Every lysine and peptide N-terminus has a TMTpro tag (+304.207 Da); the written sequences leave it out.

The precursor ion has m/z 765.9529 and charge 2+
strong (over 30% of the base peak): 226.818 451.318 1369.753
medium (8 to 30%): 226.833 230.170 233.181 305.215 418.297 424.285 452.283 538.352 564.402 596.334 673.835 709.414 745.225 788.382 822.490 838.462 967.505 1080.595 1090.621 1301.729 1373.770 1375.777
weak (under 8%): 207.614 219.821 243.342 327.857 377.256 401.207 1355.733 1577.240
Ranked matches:
* FSGIEELK	secure, 99%
Chemical formula: C58[13C]14H117N11[15N]4O20
Error: -2.5 ppm
Matched intensity: 33%
Neutral mass: 1529.891 Da
Order taken from the database: S2-G3
Fragment matches:
305.215,tag ion
424.285,a1
451.318,y1
452.283,b1
564.402,y2
596.334,b3
709.414,b4
822.490,y4
838.462,b5
967.505,b6
1080.595,b7

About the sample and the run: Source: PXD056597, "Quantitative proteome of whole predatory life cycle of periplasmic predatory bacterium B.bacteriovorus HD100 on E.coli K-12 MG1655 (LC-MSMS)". Source organism: Bdellovibrio bacteriovorus HD100. Sample conditions: strain: HD100 and K-12 MG1655; material: cell pellet; genotype: wild type; medium: Ca/HEPES buffer. Cleaved with trypsin. Which instrument? Orbitrap Fusion Lumos.